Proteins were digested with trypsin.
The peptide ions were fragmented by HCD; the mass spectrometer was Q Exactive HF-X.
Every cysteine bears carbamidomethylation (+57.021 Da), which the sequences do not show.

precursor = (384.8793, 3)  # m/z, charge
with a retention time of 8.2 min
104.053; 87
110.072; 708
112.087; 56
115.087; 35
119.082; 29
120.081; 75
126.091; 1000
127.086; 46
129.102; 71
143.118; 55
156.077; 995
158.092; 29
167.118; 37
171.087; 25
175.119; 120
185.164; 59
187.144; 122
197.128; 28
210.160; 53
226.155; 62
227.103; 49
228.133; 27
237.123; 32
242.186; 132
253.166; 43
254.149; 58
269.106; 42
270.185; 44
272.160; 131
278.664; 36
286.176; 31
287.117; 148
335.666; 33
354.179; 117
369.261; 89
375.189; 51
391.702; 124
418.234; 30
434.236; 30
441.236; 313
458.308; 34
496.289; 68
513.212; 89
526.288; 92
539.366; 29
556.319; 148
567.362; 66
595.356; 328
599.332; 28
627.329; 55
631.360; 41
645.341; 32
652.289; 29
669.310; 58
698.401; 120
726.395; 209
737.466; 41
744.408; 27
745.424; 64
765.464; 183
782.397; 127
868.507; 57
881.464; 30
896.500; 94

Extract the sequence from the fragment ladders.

Precursor neutral mass is 1151.616 Da (m/z 384.8793, charge state 3+).

y series (read from the C-terminus; start 19.018, water plus a proton):
y1 156.077: +137.059 = H
y2 287.117: +131.040 = M
y4 513.212: +226.095 = a gap that fits E + P (order open)
y5 669.310: +156.098 = R
y6 782.397: +113.087 = L/I
y7 881.464: +99.067 = V
Last y -> MH+ (whole peptide): 271.16 = an unread stretch

b series read N-terminus first; origin at a proton (1.007):
b(n) 272.160: +271.153 = an unread stretch
b(n) 737.466: +465.306 = an unread stretch
End of the b ladder to MH+ - H2O: 397.15 = an unread stretch

Joining the ladders at b 737.466 and y 513.212: 97.05 = P
Joining the ladders at b 737.466 and y 287.117: 129.05 = E

These singly charged ions give only part of the sequence: <271.153>VLRPEMH. Any L could be I.

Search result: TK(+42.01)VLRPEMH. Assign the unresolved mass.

271.153: TK(+42.01), 271.153 by calculation
The peptide's calculated mass is 1151.612 Da.

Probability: 99%
Ion assignments:
104.053: imm(M)
110.072: imm(H)
112.087: imm(R-NH3)
126.091: imm(K(ac)-NH3)
143.118: imm(K(ac))
156.077: y1
227.103: internal PE
254.149: b2-H2O
269.106: y2-H2O
272.160: b2
287.117: y2
369.261: internal VLR
391.702: y6^2+
441.236: y7^2+
496.289: internal LRPE
513.212: y4
526.288: y8^2+
539.366: internal K(+42.01)VLR
652.289: y5-NH3
669.310: y5
737.466: b6
782.397: y6
881.464: y7